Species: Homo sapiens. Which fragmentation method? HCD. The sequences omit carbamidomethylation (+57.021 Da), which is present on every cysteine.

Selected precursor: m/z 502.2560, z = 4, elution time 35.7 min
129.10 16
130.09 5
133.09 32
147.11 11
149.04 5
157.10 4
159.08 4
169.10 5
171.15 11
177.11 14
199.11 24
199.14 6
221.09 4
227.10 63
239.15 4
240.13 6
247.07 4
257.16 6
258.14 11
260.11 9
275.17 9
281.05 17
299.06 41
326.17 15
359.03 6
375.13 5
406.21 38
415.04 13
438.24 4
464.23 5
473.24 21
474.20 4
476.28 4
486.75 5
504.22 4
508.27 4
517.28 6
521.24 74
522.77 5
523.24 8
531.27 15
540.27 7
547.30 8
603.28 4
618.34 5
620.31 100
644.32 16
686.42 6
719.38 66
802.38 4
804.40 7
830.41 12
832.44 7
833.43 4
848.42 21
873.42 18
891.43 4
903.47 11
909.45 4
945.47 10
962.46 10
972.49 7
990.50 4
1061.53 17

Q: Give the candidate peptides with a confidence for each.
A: {"RKFDEGVASAPEVVDMQK": "confident, 99%"}

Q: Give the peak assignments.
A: 129.10 y(1)-18; 130.09 y(1)-17; 147.11 y(1); 157.10 int. GV; 159.08 int. AS; 169.10 int. AP; 171.15 int. VV-28; 199.11 int. PE-28; 199.14 int. VV; 227.10 int. PE; 247.07 int. DM; 257.16 y(2)-18; 258.14 y(2)-17; 260.11 int. MQ; 275.17 y(2); 326.17 int. PEV; 375.13 int. DMQ; 406.21 y(3); 464.23 y(8)-18(2+); 473.24 y(8)(2+); 474.20 int. VDMQ; 486.75 b(9)-18(2+); 504.22 y(4)-17; 521.24 y(4); 531.27 b(10)(2+); 540.27 int. PEVVD; 547.30 b(4); 603.28 y(5)-17; 620.31 y(5); 644.32 b(12)(2+); 719.38 y(6); 830.41 y(7)-18; 832.44 b(7); 848.42 y(7); 903.47 b(8); 945.47 y(8); 972.49 b(9)-18; 990.50 b(9); 1061.53 b(10)

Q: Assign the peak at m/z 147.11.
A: The peak at m/z 147.11 belongs to y(1), i.e. the last residue (K), charge 1+.

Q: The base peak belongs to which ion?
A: The annotation at m/z 620.31 is y(5), which stands for the last 5 residues (VDMQK), charge 1+.

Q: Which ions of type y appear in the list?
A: y1, y2, y3, y4, y5, y6, y7 and y8.